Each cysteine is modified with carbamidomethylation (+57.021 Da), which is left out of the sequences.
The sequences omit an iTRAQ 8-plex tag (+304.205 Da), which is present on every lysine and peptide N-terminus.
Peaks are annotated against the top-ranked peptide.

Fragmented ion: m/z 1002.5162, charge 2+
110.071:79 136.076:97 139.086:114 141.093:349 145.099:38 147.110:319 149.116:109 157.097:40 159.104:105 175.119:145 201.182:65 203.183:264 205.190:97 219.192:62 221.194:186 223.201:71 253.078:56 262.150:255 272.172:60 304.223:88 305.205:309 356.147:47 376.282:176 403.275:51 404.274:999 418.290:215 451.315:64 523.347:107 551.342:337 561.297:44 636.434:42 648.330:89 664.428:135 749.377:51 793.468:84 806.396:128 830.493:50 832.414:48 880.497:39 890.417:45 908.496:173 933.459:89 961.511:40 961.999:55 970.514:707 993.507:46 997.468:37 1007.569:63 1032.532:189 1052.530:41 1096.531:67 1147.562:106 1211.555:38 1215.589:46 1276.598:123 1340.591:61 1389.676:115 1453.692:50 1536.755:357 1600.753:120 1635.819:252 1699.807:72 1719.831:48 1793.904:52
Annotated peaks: {"175.12": "y1 +R", "262.15": "y2 +S", "561.30": "y5 +GIE", "648.33": "y6 +S", "749.38": "y7 +T", "997.47": "y9 +TM(ox)", "1096.53": "y10 +V", "1211.56": "y11 +D", "1340.59": "y12 +E", "1453.69": "y13 +I", "1600.75": "y14 +F", "404.27": "b1 +V", "551.34": "b2 +F", "664.43": "b3 +I", "793.47": "b4 +E", "908.50": "b5 +D", "1007.57": "b6 +V", "832.41": "y8-64", "933.46": "y9-64", "1032.53": "y10-64", "1147.56": "y11-64", "1276.60": "y12-64", "1389.68": "y13-64", "1536.76": "y14-64", "376.28": "a1", "523.35": "a2", "636.43": "a3", "970.51": "precursor-64(2+)", "993.51": "precursor-18(2+)"}
Best candidate: VFIEDVTM(ox)TSGIESR, almost certain
Precursor error: -0.5 ppm | Explained intensity: 56% | Bond coverage: 11 of 14 | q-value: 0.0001 | Neutral mass: 2003.018 Da | Termini: one end was not made by the enzyme | Order not fixed by the main ion series: T7-M8, G11-E13

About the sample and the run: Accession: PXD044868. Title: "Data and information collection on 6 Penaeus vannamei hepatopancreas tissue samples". The sample originates from Penaeus vannamei. The sample: material: hepatopancreas; treatment: white spot syndrome virus infection; time: 12 h post infection. Peptides were generated by digestion with trypsin. The instrument in this experiment was Q Exactive HF.